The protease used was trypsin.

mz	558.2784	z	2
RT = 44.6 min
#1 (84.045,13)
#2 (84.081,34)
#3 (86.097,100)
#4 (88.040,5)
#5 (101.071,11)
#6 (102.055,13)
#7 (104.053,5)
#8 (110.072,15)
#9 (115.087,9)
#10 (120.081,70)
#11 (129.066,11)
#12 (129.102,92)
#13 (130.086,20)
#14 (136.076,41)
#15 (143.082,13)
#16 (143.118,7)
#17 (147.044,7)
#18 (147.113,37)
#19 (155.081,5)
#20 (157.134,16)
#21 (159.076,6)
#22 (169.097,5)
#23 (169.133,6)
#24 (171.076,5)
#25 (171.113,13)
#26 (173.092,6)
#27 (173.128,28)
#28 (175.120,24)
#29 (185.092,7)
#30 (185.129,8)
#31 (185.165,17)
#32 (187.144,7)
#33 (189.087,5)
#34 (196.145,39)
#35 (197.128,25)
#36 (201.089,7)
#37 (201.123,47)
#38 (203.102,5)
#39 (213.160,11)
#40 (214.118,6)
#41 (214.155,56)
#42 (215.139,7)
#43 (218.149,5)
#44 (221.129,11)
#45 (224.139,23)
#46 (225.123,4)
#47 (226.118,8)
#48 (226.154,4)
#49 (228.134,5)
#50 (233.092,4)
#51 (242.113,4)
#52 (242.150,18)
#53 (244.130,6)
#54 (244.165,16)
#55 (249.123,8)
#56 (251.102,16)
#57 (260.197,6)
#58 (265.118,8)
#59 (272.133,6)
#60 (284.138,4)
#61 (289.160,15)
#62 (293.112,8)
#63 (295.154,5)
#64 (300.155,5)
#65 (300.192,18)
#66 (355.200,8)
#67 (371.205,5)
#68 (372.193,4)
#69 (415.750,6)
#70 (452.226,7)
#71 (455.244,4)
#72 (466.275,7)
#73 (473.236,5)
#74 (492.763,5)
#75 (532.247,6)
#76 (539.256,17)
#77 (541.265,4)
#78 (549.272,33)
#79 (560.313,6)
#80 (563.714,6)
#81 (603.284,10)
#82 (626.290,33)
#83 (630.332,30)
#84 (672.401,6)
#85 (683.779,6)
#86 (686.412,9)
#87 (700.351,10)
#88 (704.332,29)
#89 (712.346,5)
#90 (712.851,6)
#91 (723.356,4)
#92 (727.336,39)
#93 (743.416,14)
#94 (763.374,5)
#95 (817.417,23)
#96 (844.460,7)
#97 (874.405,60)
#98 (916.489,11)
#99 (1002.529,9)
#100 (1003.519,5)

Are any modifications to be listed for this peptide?
Negative.

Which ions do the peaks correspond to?
175.12 y1 +R | 289.16 y2 +N | 452.23 y3 +Y | 539.26 y4 +S | 626.29 y5 +S | 727.34 y6 +T | 874.41 y7 +F | 242.15 b2 +QI | 272.13 y2-NH3 | 224.14 b2-H2O | 225.12 b2-NH3 | 371.21 b3-H2O | 372.19 b3-NH3 | 473.24 b4-NH3 | 101.07 a1 | 214.16 a2 | 549.27 precursor-H2O++ | 84.05 imm Q-NH3 | 86.10 imm L/I | 120.08 imm F | 136.08 imm Y

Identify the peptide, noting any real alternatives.
QIFTSSYNR
How sure: firm, 99%

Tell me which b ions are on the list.
b2.

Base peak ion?
m/z 86.097, ion imm L/I, the immonium ion of leucine or isoleucine.